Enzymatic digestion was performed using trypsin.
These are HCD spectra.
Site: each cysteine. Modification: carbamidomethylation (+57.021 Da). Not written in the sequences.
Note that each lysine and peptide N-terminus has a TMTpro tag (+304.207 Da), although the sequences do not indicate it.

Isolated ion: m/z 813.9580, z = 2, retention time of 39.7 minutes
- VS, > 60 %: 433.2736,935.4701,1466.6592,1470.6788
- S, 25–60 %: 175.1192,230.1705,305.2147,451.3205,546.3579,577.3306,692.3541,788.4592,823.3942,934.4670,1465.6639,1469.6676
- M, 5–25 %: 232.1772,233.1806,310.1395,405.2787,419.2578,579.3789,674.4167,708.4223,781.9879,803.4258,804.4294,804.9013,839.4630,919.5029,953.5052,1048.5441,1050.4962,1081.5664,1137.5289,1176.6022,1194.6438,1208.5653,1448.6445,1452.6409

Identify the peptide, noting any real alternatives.
QIQNMEQK
Posterior probability: 0.99
Other contenders: -

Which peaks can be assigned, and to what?
tag ion 305.2147 | a1 405.2787 | b1 433.2736 | y1 451.3205 | b2 546.3579 | y2 579.3789 | b3 674.4167 | y3 708.4223 | b4 788.4592 | y4 839.4630 | b5 919.5029 | y5 953.5052 | b6 1048.5441 | y6 1081.5664 | b7 1176.6022 | y7 1194.6438
Probable second peptide in the scan: NASDMPETITSR (2+), giving y1 175.1192 | b3 577.3306 | b4 692.3541 | y7 803.4258 | b5 823.3942 | y8 934.4670